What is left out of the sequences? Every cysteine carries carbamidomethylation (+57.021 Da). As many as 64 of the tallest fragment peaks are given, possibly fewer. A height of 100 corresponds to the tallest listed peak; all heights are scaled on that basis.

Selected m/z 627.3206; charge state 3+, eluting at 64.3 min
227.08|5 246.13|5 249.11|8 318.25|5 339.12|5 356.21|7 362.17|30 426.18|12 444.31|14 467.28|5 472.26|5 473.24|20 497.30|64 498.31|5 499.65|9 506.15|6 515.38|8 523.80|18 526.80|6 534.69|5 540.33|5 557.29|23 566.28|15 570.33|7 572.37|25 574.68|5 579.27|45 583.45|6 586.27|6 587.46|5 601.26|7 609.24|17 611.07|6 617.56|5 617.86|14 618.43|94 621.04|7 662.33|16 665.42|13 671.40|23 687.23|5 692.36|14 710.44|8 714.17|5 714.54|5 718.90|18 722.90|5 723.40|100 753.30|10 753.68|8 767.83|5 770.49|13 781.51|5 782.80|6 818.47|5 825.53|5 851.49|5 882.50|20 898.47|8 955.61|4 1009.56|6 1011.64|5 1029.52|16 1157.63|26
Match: SDLKLPVEM(+15.99)QPEPPGAR (confident, 99%)
Modified residues: oxidation on M9; Chemical formula: C81H134N22O27S; Explained intensity: 53%; Backbone bonds with an ion: 7 of 16; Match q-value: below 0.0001; Protein: Translation initiation factor 5A C-terminal domain-containing protein (AB1Y20_016830, A0AB34IC86); Position in protein: 155-171; Order taken from the database: S1-K4, P6-E8, P11-E12, P13-G15, A16-R17
Peak labels: y2+ at 246.13; y5+ at 497.30; y5++ at 249.11; y7+ at 723.40; y7++ at 362.17; y8+ at 851.49; y9++ at 499.65; y12++ at 662.33; y13++ at 718.90; b4+ at 444.31; b5+ at 557.29; b8+ at 882.50; b9+ at 1029.52; b9++ at 515.38; b10+ at 1157.63; b10++ at 579.27; b12++ at 692.36; y6-NH3+ at 609.24; b5-NH3+ at 540.33; b10-H2O++ at 570.33; y8++ or b4-H2O+ at 426.18; y5+ iso1 at 498.31

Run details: Biological source: Prymnesium parvum. For digestion, trypsin was used. MS/MS on Orbitrap Fusion, fragmentation by CID. MS2 resolution: low (0.5 m/z tolerance).